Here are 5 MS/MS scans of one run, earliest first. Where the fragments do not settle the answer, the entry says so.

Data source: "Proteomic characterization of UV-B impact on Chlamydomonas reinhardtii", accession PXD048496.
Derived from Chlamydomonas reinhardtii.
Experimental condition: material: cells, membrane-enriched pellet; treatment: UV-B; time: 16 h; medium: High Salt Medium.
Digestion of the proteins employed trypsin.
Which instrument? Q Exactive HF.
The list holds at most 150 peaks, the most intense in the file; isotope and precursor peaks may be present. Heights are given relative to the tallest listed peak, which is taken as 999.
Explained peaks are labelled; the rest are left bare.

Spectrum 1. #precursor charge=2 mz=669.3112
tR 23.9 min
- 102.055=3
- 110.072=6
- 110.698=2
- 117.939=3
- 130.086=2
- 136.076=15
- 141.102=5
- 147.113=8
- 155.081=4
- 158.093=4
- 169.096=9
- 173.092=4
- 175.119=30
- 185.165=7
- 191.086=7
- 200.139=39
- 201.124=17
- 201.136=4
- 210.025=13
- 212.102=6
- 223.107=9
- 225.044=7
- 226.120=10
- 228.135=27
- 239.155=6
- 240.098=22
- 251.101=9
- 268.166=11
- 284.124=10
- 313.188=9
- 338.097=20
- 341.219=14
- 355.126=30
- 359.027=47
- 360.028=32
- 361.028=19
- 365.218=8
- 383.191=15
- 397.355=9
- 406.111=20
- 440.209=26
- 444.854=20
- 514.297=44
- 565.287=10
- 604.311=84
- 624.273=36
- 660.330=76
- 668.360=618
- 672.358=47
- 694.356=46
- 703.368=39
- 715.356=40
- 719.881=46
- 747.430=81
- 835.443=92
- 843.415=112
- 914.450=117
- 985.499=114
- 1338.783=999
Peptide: unknown
Precursor neutral mass: 1336.608 Da

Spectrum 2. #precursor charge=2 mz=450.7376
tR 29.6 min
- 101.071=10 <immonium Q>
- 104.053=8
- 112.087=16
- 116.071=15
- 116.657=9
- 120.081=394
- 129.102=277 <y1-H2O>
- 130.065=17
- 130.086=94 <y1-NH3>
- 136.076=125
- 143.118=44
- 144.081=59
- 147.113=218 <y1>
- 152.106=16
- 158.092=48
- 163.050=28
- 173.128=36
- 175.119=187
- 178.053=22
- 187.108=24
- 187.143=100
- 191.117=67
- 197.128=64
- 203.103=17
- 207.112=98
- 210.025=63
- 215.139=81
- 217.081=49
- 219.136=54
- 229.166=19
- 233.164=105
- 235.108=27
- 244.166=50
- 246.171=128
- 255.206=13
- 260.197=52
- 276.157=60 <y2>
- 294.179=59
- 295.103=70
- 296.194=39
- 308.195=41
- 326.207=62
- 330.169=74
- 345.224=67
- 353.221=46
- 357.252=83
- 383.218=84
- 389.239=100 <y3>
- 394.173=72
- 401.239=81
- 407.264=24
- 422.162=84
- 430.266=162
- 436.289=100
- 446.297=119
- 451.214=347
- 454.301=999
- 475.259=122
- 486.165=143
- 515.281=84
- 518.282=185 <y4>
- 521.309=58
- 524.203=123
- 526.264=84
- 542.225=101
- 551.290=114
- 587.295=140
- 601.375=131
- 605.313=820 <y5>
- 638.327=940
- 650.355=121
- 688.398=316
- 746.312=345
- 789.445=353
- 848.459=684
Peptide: [Gln->pyro-Glu]-QALSELEK
Conf.: probable, 95%
PTMs: cyclisation to pyroglutamate on the N-terminus | Formula: C39H65N9O15 | Explained intensity: 17% | Precursor neutral mass: 899.461 Da

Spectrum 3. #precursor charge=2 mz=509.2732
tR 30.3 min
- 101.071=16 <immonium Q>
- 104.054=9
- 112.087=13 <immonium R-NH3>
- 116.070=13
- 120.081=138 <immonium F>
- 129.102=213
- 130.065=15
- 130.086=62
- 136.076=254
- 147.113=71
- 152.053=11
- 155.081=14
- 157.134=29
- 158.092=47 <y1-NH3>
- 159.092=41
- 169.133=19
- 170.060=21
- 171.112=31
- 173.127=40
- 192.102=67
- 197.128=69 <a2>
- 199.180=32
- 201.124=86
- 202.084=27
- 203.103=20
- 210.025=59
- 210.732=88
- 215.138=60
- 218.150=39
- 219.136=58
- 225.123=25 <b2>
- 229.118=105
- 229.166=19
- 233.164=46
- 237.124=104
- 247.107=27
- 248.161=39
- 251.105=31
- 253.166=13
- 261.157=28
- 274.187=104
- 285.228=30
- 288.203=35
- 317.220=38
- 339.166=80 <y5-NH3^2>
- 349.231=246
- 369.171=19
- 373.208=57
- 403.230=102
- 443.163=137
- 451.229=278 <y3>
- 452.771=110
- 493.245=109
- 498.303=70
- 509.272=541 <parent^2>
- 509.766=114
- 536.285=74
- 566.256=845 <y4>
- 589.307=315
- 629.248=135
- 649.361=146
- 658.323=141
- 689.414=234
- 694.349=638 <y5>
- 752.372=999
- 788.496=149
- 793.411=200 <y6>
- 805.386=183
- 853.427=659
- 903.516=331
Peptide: [Gln->pyro-Glu]-QLVKDFER
Conf.: outside chance, 35%
Could also be: anything else, favoured, 65%
Precursor neutral mass: 1016.532 Da

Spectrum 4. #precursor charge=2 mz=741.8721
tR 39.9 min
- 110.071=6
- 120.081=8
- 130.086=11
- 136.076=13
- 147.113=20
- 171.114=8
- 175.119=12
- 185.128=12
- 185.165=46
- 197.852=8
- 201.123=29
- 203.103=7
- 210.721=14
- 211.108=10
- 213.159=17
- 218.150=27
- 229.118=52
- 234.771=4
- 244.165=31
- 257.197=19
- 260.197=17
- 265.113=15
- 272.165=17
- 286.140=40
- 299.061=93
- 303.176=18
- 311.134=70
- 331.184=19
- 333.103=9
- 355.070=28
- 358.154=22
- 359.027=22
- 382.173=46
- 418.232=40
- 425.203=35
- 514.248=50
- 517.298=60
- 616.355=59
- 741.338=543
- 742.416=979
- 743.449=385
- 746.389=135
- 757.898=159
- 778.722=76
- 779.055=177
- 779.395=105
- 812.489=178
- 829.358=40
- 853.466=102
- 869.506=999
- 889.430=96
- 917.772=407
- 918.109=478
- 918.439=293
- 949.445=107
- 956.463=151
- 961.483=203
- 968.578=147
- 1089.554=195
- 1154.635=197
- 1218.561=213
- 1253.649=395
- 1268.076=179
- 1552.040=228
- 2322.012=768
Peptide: unknown
Precursor neutral mass: 1481.730 Da
Several fragments fit a peptide of similar m/z: EVVDAVGPVVVEAAK (2+), giving y1 147.113, y2 218.150, b2 229.118, y4 418.232, b5 514.248, y5 517.298, y8 812.489, y9 869.506, y10 968.578, y12 1154.635

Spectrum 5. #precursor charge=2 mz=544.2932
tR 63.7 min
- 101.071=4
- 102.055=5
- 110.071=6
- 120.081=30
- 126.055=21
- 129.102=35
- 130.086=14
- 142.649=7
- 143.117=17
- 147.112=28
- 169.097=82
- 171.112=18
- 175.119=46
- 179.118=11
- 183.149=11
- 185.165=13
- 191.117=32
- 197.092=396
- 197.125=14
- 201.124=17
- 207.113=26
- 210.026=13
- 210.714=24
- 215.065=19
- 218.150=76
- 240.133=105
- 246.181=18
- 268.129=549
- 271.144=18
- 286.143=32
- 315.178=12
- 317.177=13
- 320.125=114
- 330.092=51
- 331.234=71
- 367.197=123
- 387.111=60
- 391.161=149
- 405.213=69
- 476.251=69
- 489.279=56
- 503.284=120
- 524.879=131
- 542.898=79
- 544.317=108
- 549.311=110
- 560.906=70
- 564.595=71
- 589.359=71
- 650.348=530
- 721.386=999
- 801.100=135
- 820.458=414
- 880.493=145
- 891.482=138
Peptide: not identified
Precursor neutral mass: 1086.572 Da